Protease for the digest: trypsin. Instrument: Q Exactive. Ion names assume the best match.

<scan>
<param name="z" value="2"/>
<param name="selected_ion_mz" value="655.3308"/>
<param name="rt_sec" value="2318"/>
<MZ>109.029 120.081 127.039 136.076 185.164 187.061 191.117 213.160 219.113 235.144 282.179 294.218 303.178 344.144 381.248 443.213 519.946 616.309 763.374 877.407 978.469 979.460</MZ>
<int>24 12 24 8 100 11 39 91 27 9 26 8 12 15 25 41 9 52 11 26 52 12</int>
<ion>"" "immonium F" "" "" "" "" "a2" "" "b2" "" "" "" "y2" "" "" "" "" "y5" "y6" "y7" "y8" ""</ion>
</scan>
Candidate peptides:
- AFITNFPSEQR	99%
Modified residues: none
Molecular formula: C59H88N16O18
Calculated mass: 1308.6463 Da
Precursor error: +0.6 ppm
Share of listed intensity explained: 36%
Cleavages seen: 6 of 10
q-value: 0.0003
Protein match: Thioredoxin reductase, putative (AFUA_5G03540, Q4WEM5)
Location: 272-282
Neutral mass: 1308.647 Da
Cleavage: one end was not made by the enzyme